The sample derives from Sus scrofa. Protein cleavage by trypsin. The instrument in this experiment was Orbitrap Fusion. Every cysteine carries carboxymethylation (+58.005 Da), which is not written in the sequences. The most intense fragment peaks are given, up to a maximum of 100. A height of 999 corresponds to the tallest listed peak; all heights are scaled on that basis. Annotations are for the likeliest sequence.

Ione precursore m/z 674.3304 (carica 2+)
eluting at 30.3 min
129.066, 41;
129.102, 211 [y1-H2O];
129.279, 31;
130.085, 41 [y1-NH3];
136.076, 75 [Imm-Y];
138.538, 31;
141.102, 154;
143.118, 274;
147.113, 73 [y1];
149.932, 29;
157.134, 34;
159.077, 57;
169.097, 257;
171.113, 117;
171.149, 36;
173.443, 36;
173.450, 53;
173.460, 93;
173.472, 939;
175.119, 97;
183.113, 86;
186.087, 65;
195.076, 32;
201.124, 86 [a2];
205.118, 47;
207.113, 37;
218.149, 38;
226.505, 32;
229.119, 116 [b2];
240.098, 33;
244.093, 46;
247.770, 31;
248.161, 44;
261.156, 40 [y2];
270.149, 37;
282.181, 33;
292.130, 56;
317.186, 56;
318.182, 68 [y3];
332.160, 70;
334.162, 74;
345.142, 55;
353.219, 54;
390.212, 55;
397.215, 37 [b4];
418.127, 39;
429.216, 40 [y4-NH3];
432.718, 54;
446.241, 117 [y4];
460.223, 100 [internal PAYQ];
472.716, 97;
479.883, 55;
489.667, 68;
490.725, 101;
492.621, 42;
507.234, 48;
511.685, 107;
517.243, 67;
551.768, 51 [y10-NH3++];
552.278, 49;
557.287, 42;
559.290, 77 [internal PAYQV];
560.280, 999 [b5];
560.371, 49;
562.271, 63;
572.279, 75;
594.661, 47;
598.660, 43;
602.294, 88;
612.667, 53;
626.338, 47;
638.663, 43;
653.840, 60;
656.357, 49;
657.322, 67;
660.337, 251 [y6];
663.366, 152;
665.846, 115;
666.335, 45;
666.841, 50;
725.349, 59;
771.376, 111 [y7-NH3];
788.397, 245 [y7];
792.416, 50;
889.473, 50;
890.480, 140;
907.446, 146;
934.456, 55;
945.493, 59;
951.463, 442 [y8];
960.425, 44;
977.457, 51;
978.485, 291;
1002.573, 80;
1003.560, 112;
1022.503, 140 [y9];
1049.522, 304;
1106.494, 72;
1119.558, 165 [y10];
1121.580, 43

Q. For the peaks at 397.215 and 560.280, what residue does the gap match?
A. Measured gap 163.065 versus residue mass 163.063: a match to tyrosine (Y).

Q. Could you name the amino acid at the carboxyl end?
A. Lysine, written K.

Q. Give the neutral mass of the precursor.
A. Taking the proton mass 1.00728 off the m/z and then multiplying by 2 gives 1346.646 Da.

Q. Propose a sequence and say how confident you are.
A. LDPAYQVDQGNK, confident, 99%

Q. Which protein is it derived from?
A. Myosin-binding protein C, fast-type (MYBPC2, A0A5G2QJC1), residues 362 to 373; the same sequence is also encoded elsewhere (other genes: 10).

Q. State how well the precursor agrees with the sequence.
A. The computed m/z is 674.3306; the error is therefore -0.3 ppm.